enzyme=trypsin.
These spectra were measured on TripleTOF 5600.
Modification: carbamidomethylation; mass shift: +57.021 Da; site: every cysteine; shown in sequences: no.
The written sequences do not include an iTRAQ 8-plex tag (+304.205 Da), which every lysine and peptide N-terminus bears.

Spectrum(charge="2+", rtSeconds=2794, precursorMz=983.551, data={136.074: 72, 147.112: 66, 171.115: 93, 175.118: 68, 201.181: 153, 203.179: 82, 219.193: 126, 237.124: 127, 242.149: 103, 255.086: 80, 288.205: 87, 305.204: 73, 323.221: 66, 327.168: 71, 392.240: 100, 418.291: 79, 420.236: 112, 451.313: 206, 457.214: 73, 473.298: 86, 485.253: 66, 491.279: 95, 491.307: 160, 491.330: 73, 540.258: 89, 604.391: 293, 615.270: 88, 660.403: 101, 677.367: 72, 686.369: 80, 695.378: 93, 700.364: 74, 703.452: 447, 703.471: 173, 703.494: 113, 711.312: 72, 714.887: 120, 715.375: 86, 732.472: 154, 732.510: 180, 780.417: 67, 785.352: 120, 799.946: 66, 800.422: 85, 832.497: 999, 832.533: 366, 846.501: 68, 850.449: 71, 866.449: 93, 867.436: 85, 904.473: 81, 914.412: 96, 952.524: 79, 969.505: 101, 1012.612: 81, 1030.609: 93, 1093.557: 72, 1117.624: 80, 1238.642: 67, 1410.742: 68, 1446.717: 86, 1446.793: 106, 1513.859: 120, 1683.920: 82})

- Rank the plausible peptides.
  SVLVEPTSGNTGIGLAF (confidence 99%)

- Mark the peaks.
  y2+ 237.124 | b1+ 392.240 | b2+ 491.307 | b3+ 604.391 | b4+ 703.471 | b5+ 832.497 | b7+ 1030.609 | b8+ 1117.624 | b12+ 1446.793 | b2-H2O+ 473.298 | b7-H2O+ 1012.612 | internal GLA 242.149

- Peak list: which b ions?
  b1, b2, b3, b4, b5, b7, b8 and b12.

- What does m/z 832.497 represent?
  Ion: b5+. m/z: 832.497. Corresponds to the first 5 residues (SVLVE), charge 1+.